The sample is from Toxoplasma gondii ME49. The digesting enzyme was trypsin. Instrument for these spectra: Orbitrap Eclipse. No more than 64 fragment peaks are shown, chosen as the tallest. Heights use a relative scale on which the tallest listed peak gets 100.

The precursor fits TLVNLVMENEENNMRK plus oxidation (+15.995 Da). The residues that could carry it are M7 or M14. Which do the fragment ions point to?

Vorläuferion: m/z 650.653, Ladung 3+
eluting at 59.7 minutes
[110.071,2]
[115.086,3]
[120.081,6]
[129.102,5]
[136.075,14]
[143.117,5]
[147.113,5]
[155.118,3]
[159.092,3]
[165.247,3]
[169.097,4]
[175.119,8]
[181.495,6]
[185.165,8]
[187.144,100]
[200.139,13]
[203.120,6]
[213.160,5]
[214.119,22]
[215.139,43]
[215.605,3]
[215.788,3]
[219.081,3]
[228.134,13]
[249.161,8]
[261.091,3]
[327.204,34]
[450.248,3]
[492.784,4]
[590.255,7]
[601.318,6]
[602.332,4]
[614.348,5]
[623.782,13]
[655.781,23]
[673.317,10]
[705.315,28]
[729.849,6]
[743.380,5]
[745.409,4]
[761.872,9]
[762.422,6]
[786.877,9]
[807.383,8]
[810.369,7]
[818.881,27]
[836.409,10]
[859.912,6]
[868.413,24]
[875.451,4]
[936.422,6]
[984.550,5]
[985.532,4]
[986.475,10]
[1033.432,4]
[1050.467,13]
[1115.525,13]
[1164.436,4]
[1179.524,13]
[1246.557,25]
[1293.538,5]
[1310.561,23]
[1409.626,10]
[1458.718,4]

The modification must be on M14, not on M7, to fit y6 at 807.383, y8 at 1050.467 and y9 at 1179.524. With the modification at M14, the peptide reads TLVNLVMENEENNM(ox)RK.

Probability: 99%
Annotated peaks: {"y1-18": 129.102, "y1": 147.113, "internal LV-28": 185.165, "a2": 187.144, "internal NL-28": 200.139, "internal LV": 213.160, "internal VN": 214.119, "b2": 215.139, "internal NL": 228.134, "internal ME": 261.091, "internal LVN": 327.204, "y3": 450.248, "y9(2+)": 590.255, "y10-64(2+)": 623.782, "y10(2+)": 655.781, "y11-64(2+)": 673.317, "y11(2+)": 705.315, "y6-64": 743.380, "y12(2+)": 761.872, "y13-64(2+)": 786.877, "y6": 807.383, "y13-17(2+)": 810.369, "y13(2+)": 818.881, "y14-64(2+)": 836.409, "y14-17(2+)": 859.912, "y14(2+)": 868.413, "y7": 936.422, "y8-64": 986.475, "y8-17": 1033.432, "y8": 1050.467, "y9": 1179.524, "y10-64": 1246.557, "y10-17": 1293.538, "y10": 1310.561, "y11": 1409.626, "y12-64": 1458.718}